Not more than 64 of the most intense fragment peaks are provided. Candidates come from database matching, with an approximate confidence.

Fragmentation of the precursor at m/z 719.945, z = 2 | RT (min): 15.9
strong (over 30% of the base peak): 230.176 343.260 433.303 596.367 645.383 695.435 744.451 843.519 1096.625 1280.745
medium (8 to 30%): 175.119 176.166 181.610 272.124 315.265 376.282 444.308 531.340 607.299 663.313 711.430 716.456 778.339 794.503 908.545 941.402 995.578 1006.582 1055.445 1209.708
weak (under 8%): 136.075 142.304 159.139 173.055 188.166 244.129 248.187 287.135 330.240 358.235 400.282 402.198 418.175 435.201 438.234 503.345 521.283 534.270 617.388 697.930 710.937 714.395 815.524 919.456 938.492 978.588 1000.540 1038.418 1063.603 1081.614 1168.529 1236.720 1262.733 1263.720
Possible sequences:
- [TMT6plex]-ITSNVVYGK[TMT6plex] [99%]
PTMs: a TMT 6/10/11-plex tag on the N-terminus and a TMT 6/10/11-plex tag on K9 | Chemical formula: C60[13C]8H113N13[15N]2O18 | Explained intensity: 50% | Bonds covered: 8 of 8 | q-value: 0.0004 | Taxon: Escherichia coli | Precursor neutral mass: 1437.875 Da | Cleavage: one end was not made by the enzyme
What each peak is:
y3	596.367
b5	744.451
y8	1096.625
b1	343.260
y2	433.303
b6	843.519
b4	645.383
y4	695.435
a1	315.265
y7	995.578
y1	376.282
precursor-NH3²⁺	711.430
b2	444.308
b7	1006.582
a5	716.456
y5	794.503
b3	531.340
y6	908.545
precursor-H2O²⁺	710.937
a4	617.388
b8	1063.603
Y immonium	136.075
a6	815.524
a3	503.345
a7	978.588

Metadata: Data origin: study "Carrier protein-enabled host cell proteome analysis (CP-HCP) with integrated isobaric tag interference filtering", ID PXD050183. Sample source (organism): Escherichia coli. The sample: strain: DH5-alpha; material: cell lysate digest; medium: LB broth. The sample was digested using trypsin. Fragmentation by HCD; spectra measured on Orbitrap Fusion.